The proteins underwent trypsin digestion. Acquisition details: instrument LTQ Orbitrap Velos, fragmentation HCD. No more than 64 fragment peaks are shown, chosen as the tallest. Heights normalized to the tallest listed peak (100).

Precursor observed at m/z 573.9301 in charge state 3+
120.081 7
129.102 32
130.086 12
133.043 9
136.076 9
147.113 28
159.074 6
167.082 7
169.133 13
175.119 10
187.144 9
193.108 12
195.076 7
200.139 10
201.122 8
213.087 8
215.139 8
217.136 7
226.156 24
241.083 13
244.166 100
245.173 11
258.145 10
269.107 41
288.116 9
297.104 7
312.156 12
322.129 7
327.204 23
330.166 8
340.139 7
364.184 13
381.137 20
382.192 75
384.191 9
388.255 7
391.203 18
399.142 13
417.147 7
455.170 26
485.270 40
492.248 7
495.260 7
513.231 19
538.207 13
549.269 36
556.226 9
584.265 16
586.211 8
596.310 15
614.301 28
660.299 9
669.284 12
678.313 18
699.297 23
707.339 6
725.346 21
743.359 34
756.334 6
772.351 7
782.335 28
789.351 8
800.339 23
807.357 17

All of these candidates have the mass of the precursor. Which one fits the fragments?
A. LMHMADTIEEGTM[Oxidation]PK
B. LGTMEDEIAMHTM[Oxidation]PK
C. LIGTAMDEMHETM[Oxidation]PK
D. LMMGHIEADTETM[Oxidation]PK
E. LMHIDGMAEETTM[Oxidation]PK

Option A, LMHMADTIEEGTM[Oxidation]PK.

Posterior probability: 99%
Peak annotations: y1-H2O 129.102 | y1-NH3 130.086 | y1 147.113 | internal-TI-CO 187.144 | internal-TI 215.139 | a2 217.136 | y2-H2O 226.156 | y2 244.166 | internal-MH 269.107 | internal-ADT 288.116 | internal-DTI-H2O 312.156 | y3-CH4SO 327.204 | internal-DTI 330.166 | b3-H2O 364.184 | b3 382.192 | y3 391.203 | internal-HMAD 455.170 | y5-CH4SO 485.270 | y4 492.248 | b4 513.231 | y5 549.269 | b5 584.265 | y6-H2O 660.299 | y6 678.313 | b6 699.297 | y7-CH4SO 743.359 | a7 772.351 | b7-H2O 782.335 | y7-H2O 789.351 | b7 800.339 | y7 807.357